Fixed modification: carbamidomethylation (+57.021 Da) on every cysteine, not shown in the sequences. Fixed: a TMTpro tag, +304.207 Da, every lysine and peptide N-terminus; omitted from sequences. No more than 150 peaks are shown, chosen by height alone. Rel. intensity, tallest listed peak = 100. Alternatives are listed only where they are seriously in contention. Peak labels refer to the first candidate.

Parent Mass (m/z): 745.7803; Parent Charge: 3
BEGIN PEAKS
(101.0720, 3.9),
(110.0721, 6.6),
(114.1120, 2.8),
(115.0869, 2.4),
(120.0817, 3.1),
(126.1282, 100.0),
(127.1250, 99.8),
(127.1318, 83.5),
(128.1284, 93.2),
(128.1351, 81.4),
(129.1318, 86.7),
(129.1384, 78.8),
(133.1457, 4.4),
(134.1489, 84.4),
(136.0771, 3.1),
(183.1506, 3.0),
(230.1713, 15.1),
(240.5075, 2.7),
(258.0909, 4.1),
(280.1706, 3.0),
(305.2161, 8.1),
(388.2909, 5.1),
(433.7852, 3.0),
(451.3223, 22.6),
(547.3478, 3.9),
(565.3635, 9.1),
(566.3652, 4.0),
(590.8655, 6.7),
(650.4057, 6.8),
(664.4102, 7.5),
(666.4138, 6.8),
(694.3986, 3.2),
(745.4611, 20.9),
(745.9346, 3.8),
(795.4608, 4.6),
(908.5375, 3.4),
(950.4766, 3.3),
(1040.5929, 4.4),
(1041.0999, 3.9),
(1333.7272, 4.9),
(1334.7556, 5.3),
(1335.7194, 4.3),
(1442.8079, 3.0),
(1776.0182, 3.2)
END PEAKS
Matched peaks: y1 451.3223, y3 666.4138, y4 795.4608, y5 908.5375, b2²⁺ 433.7852, b4²⁺ 547.3478, b5²⁺ 590.8655, imm. Q 101.0720, imm. F 120.0817, whole tag 305.2161, reporter ion 126.1282, reporter ion 127.1250, reporter ion 127.1318, reporter ion 128.1284, reporter ion 128.1351, reporter ion 129.1318, reporter ion 129.1384, reporter ion 133.1457, reporter ion 134.1489
Candidates, best first:
* KELNSFLESQK	99%
Calculated mass: 2234.3092 Da
Mass error: +4.4 ppm
Backbone bonds with an ion: 7 of 10
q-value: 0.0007
Source protein: Serine/threonine-protein kinase TAO1 (Taok1, Q5F2E8)
Position in protein: 546-556
Species: Mus musculus
Observed mass: 2234.319 Da

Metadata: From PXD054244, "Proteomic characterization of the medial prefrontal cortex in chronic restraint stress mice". organism=Mus musculus. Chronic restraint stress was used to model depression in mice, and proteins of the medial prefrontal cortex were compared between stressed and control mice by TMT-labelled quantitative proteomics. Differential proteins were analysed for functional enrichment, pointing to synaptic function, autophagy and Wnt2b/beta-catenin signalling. Digest: trypsin. The spectra were recorded on Orbitrap Fusion Lumos.